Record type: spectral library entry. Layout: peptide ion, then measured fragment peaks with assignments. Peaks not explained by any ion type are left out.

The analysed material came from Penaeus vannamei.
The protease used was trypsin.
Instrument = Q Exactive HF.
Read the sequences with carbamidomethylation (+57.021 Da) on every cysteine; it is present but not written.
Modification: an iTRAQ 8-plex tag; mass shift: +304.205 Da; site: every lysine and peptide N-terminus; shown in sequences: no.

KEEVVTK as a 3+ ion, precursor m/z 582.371
369.26 ... 34 [b(1)++]
433.78 ... 31 [b(2)++]
451.31 ... 56 [y(1)+]
498.30 ... 81 [b(3)++]
547.83 ... 52 [b(4)++]
552.36 ... 34 [y(2)+]
597.37 ... 33 [b(5)++]
651.43 ... 23 [y(3)+]
861.53 ... 100 [y(5)-H2O+]
How sure: near certain